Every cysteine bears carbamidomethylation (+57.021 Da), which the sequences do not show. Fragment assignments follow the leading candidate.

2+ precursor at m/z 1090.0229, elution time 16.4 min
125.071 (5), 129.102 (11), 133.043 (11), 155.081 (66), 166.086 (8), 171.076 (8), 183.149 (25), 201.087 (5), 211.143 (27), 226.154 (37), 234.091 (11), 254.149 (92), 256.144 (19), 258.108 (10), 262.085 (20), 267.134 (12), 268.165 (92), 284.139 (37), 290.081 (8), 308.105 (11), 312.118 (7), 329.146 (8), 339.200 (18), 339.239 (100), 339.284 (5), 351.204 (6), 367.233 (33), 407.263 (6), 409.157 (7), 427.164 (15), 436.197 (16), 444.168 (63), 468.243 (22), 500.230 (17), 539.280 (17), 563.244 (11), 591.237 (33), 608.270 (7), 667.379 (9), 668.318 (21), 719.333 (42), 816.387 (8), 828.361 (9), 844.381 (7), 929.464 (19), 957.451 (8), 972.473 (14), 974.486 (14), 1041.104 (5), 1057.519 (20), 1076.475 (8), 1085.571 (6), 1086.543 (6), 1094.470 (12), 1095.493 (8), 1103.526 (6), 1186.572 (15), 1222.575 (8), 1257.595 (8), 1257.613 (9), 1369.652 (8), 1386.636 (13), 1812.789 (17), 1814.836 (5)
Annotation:
133.04  immonium C(cam)
166.09  y1
183.15  a2
211.14  b2
254.15  internal PGV
267.13  y2
268.17  b3
329.15  internal QEA
339.20  internal PLQ
339.24  a4
351.20  internal PGVP
367.23  b4
409.16  y3-H2O
427.16  y3
436.20  internal CFK
444.17  internal PWC
468.24  internal PLQE
539.28  internal PLQEA
591.24  internal PWCF
719.33  internal PWCFK
816.39  internal PWCFKP
1076.48  y9-H2O
1094.47  y9
1222.58  y10
1369.65  y11
1812.79  y14
Candidates:
  IPGVPWCFKPLQEAECTF, probability 0.99
Mods: only the fixed ones | Chemical formula: C101H147N23O27S2 | Calculated mass: 2178.0278 Da | Explained intensity: 59% | Bonds covered: 9 of 17 | Observed mass: 2178.031 Da | Order not fixed by the main ion series: I1-P2, P5-C7, P10-E15

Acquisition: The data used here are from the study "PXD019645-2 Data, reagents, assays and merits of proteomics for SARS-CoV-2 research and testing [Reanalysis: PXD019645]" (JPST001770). Protein cleavage by trypsin. Instrument | Orbitrap Fusion Lumos.